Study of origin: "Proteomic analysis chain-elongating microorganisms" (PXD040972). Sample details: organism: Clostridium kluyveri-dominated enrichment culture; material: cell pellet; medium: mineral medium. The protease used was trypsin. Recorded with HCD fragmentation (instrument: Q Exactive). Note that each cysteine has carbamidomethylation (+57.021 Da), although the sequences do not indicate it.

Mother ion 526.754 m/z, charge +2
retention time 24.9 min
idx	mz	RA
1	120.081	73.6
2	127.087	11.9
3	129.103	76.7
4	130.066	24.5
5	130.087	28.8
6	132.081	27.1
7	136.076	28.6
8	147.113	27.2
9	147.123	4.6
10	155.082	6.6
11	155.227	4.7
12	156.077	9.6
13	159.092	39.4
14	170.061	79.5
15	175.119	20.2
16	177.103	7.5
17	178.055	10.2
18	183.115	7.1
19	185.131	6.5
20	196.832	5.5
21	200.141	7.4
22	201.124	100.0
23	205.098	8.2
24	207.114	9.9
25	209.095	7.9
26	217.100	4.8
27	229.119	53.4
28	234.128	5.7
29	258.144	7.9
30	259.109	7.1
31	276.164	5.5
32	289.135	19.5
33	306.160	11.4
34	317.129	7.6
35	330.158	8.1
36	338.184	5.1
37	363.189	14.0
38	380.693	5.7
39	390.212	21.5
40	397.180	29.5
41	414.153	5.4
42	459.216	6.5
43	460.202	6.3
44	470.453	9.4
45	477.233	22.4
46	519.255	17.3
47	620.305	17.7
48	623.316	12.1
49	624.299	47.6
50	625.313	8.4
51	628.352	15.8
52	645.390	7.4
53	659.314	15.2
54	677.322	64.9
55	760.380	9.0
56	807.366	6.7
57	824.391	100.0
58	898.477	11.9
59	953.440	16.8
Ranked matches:
* VEFGTENTR (confident)
Modifications: none
Chemical formula: C44H69N13O17
Calculated mass: 1051.4934 Da
Bond coverage: 8 of 8
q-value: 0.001
Precursor neutral mass: 1051.493 Da
Residues the ladder does not order: none
What each peak is: 120.081 is imm(F); 175.119 is y1; 177.103 is internal FG-CO; 201.124 is a2; 205.098 is internal FG; 229.119 is b2; 276.164 is y2; 330.158 is y6-H2O 2+; 390.212 is y3; 519.255 is y4; 620.305 is y5; 659.314 is y6-H2O; 677.322 is y6; 807.366 is y7-NH3; 824.391 is y7; 953.440 is y8